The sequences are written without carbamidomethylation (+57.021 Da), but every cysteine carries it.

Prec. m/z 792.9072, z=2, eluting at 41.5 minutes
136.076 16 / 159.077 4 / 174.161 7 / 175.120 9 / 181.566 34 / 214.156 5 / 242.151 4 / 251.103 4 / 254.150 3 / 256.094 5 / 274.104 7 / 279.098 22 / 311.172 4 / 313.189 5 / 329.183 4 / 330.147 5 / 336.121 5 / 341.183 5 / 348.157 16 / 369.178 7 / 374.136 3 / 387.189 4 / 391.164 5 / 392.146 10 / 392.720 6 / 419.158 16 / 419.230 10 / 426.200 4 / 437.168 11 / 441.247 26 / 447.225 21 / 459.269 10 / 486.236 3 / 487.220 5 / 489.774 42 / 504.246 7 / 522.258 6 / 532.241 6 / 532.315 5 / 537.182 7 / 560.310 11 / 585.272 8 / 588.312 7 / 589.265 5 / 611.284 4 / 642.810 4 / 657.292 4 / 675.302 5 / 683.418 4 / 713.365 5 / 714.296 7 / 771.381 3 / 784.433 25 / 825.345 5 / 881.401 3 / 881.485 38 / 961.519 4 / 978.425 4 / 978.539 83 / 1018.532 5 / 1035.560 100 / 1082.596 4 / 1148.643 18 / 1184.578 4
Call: YDGTLGPPPVENK(ac)R
Conf.: almost certain, 99%
Modifications: acetylation on K13
Theoretical neutral mass: 1583.7944 Da
Precursor mass error: +3.5 ppm
Cleavages seen: 10 of 13
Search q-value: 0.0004
Source protein: Small ribosomal subunit protein mS45 (MRPS35, P53292)
Neutral mass: 1583.800 Da
What each peak is: 1035.560 -> y9, 978.539 -> y8, 489.774 -> y8^2+, 881.485 -> y7, 441.247 -> y7^2+, 784.433 -> y6, 279.098 -> b2, 1148.643 -> y10, 136.076 -> imm(Y), 419.158 -> b4-18, 437.168 -> b4, 459.269 -> y3, 175.120 -> y1, 274.104 -> internal DGT, 588.312 -> y4, 532.241 -> b5-18, 256.094 -> internal DGT-18, 589.265 -> b6-18, 1018.532 -> y9-17, 336.121 -> b3, 159.077 -> internal GT, 329.183 -> internal GTLG, 251.103 -> a2, 387.189 -> internal DGTL, 961.519 -> y8-17

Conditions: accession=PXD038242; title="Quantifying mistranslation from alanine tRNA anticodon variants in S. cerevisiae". The sample was obtained from Saccharomyces cerevisiae. The sample was digested using trypsin. Measured on Orbitrap Eclipse (HCD).